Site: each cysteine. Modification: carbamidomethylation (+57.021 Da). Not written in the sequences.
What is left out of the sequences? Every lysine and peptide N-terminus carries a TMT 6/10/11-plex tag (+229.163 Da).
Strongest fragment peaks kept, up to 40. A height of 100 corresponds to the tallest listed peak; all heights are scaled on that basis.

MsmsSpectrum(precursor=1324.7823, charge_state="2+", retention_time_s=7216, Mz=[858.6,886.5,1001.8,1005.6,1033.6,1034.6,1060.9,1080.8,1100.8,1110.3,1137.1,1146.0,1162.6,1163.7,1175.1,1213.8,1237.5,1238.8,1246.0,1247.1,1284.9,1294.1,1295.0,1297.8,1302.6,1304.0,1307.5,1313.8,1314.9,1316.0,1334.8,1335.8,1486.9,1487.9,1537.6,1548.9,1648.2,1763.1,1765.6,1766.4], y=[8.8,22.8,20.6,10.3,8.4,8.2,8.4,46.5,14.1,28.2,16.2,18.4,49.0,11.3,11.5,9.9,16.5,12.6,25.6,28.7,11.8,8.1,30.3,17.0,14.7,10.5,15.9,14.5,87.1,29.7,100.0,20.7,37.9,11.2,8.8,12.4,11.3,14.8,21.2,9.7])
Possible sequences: {"AEVKFEGDTLVNRIELK": 0.99}
PTMs: only the fixed ones
Precursor error: -0.6 ppm
From protein: Green fluorescent protein (GFP, P42212)
Protein's organism: Aequorea victoria
Order not fixed by the main ion series: G7-D8, N12-E15, L16-K17
Peak assignments: y6 at 1001.8 | y7 at 1100.8 | y8 at 1213.8 | y9 at 1314.9 | y11 at 1486.9 | y13 at 1763.1 | y14²⁺ at 1060.9 | y15²⁺ at 1110.3 | y16²⁺ at 1175.1 | b4 at 886.5 | b5 at 1033.6 | b6 at 1162.6 | b8 at 1334.8 | b10 at 1548.9 | b11 at 1648.2 | b15²⁺ at 1080.8 | y9-NH3 at 1297.8 | a4 at 858.6 | a5 at 1005.6 | b6 isotope at 1163.7 | b8 isotope at 1335.8 | y11 isotope at 1487.9

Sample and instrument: Source organism: Homo sapiens. The digestion used trypsin. The instrument in this experiment was Orbitrap Fusion; ions were fragmented by CID. Fragment masses are of low resolution, good to about 0.5 m/z.